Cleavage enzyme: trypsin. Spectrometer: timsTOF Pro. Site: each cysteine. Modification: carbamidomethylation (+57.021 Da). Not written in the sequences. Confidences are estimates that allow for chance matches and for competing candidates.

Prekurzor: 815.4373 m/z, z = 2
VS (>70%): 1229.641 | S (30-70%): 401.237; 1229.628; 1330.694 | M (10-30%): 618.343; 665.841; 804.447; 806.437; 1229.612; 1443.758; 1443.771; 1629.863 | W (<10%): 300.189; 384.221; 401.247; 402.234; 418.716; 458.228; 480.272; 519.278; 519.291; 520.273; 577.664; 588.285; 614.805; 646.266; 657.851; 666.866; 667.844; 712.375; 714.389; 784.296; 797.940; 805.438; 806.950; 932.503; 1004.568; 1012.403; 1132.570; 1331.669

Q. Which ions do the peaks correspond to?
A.
  519.278 y5
  618.343 y6 +V
  804.447 y8 +SV
  932.503 y9 +Q
  1132.570 y11 +EA
  1229.641 y12 +P
  1330.694 y13 +T
  665.841 y13^2
  1443.771 y14 +L
  300.189 b3 +SVL
  401.237 b4 +T
  480.272 b5-H2O
  806.437 p-H2O^2
  1629.863 p

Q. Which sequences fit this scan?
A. SVLTPEAQSVVTEAAK
ID confidence: 0.99

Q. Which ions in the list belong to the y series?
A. y5, y6, y8, y9, y11, y12, y13 and y14.